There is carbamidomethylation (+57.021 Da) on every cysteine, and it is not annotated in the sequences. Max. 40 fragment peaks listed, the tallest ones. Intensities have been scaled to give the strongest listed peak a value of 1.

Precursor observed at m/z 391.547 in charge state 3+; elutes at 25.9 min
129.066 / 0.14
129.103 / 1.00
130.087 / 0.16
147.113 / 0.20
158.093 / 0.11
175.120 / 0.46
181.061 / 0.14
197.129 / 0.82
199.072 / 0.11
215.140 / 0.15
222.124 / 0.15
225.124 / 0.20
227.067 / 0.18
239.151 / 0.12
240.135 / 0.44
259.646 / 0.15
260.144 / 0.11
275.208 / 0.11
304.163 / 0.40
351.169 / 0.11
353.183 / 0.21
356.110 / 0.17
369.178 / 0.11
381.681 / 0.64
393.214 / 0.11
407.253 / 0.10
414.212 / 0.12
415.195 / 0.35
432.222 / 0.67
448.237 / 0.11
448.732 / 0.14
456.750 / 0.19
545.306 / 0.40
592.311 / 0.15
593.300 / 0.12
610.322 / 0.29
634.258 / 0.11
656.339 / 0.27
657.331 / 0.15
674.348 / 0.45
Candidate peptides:
- ELQKELQER (0.99)
Modified residues: none | Formula: C49H85N15O18 | Explained intensity: 43% | Cleavages seen: 5 of 8 | Order taken from the database: E1-K4
Annotated peaks: 175.120: y1 | 304.163: y2 | 432.222: y3 | 545.306: y4 | 674.348: y5 | 158.093: y1-NH3 | 414.212: y3-H2O | 415.195: y3-NH3 | 656.339: y5-H2O | 393.214: y6-NH3++ | 456.750: y7-H2O++ | 225.124: b2-H2O | 353.183: b3-H2O | 610.322: b5-H2O | 215.140: a2

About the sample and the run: This one is from Homo sapiens. Proteolysis was carried out with trypsin. MS2 fragmentation method: HCD.